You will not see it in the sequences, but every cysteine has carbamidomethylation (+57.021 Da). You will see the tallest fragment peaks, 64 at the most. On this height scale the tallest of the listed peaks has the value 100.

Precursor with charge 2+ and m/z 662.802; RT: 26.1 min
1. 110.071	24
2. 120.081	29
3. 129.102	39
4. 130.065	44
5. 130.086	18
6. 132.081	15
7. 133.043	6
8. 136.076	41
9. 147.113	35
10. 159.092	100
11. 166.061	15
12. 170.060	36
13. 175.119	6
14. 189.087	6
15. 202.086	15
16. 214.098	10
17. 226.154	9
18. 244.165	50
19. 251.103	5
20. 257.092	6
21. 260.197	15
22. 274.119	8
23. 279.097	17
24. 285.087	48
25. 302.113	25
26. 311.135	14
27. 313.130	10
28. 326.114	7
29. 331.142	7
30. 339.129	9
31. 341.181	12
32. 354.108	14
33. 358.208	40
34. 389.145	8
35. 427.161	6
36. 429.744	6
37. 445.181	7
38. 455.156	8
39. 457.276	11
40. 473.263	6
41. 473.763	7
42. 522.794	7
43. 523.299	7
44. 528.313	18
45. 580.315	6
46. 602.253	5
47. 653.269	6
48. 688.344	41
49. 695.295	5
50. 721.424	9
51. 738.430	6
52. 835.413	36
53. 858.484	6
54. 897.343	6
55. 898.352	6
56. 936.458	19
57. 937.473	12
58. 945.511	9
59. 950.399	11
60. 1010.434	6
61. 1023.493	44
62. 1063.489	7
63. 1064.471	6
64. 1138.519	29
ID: WDSTFCAVNPK (0.99)
Molecular formula: C59H85N15O18S
Explained intensity: 53%
Protein match: Coronin-1B (CORO1B, Q9BR76)
Protein positions: 36-46
Stretches of unproven order: none
Fragment ions:
1. 110.071	24 [unknown]
2. 120.081	29 [immonium F]
3. 129.102	39 [y1-H2O]
4. 130.065	44 [unknown]
5. 130.086	18 [y1-NH3]
6. 132.081	15 [unknown]
7. 133.043	6 [immonium C(cam)]
8. 136.076	41 [unknown]
9. 147.113	35 [y1]
10. 159.092	100 [immonium W]
11. 166.061	15 [unknown]
12. 170.060	36 [unknown]
13. 175.119	6 [unknown]
14. 189.087	6 [ST internal]
15. 202.086	15 [unknown]
16. 214.098	10 [unknown]
17. 226.154	9 [y2-H2O]
18. 244.165	50 [y2]
19. 251.103	5 [unknown]
20. 257.092	6 [unknown]
21. 260.197	15 [unknown]
22. 274.119	8 [a2]
23. 279.097	17 [unknown]
24. 285.087	48 [unknown]
25. 302.113	25 [b2]
26. 311.135	14 [unknown]
27. 313.130	10 [unknown]
28. 326.114	7 [unknown]
29. 331.142	7 [CAV internal]
30. 339.129	9 [unknown]
31. 341.181	12 [y3-NH3]
32. 354.108	14 [unknown]
33. 358.208	40 [y3]
34. 389.145	8 [b3]
35. 427.161	6 [unknown]
36. 429.744	6 [unknown]
37. 445.181	7 [unknown]
38. 455.156	8 [unknown]
39. 457.276	11 [y4]
40. 473.263	6 [unknown]
41. 473.763	7 [unknown]
42. 522.794	7 [unknown]
43. 523.299	7 [unknown]
44. 528.313	18 [y5]
45. 580.315	6 [unknown]
46. 602.253	5 [unknown]
47. 653.269	6 [unknown]
48. 688.344	41 [y6]
49. 695.295	5 [unknown]
50. 721.424	9 [unknown]
51. 738.430	6 [unknown]
52. 835.413	36 [y7]
53. 858.484	6 [unknown]
54. 897.343	6 [unknown]
55. 898.352	6 [unknown]
56. 936.458	19 [y8]
57. 937.473	12 [unknown]
58. 945.511	9 [unknown]
59. 950.399	11 [unknown]
60. 1010.434	6 [unknown]
61. 1023.493	44 [y9]
62. 1063.489	7 [unknown]
63. 1064.471	6 [unknown]
64. 1138.519	29 [y10]

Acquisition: The material is from Homo sapiens. The sample: run type: fraction series; strain: Hep3B; material: cells; health: hepatocellular carcinoma; method: Q Exactive, data-dependent LC-MS/MS; fraction: fraction 6. Fragmentation mode: HCD.